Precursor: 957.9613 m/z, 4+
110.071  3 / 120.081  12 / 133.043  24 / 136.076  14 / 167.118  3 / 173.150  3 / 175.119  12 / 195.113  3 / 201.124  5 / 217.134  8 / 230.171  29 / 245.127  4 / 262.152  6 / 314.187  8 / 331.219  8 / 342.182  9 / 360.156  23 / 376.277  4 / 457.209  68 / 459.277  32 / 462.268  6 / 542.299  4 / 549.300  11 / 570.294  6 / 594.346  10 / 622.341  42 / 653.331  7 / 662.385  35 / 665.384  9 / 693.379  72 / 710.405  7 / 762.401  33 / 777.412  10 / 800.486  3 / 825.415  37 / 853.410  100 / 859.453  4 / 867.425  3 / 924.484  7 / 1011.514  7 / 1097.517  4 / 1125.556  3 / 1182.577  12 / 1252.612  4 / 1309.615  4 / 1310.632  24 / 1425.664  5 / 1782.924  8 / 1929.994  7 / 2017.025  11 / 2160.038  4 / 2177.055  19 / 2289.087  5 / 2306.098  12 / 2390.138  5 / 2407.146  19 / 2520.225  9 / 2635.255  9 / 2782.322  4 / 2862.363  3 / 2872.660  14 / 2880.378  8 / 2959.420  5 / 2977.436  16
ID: (tmt)-TQYAC(cam)PPFDLTEC(cam)SFK(tmt)DGAGNSFDLSSLSR, 0.99
Theoretical neutral mass: 3827.8177 Da | Error: -0.4 ppm | Intensity explained: 85% | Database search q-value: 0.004 | From protein: Cation-independent mannose-6-phosphate receptor (IGF2R, P11717) | Location: 1357-1386 | Organism: Homo sapiens | Measured neutral mass: 3827.816 Da | Residues the ladder does not order: G18-A19, S27-L28
Fragment annotation: F immonium 120.08 | C(cam) immonium 133.04 | Y immonium 136.08 | internal PP-28 167.12 | y1 175.12 | internal PP 195.11 | internal LS 201.12 | intact tag 230.17 | y2-17 245.13 | y2 262.15 | b1 331.22 | internal PPF 342.18 | internal PFD 360.16 | internal PPFD 457.21 | b2 459.28 | y4 462.27 | y5 549.30 | internal PPFDL 570.29 | a3 594.35 | b3 622.34 | y6 662.39 | a4 665.38 | b4 693.38 | y7 777.41 | a5 825.42 | b5 853.41 | y8 924.48 | y9 1011.51 | y10 1125.56 | y11 1182.58 | b9 1309.62 | y13 1310.63 | y14 1425.66 | y15 1782.92 | y16 1929.99 | y17 2017.03 | y18-17 2160.04 | y18 2177.06 | y19-17 2289.09 | y19 2306.10 | y20-17 2390.14 | y20 2407.15 | y21 2520.23 | y22 2635.26 | y23 2782.32 | y24-17 2862.36 | y25-17 2959.42

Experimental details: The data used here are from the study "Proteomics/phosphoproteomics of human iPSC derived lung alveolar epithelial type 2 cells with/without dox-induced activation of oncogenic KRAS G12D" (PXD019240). The sample was obtained from Homo sapiens. enzyme=trypsin. Instrument used: Q Exactive HF-X. Charge deconvolution was applied to those fragments whose charge was readable.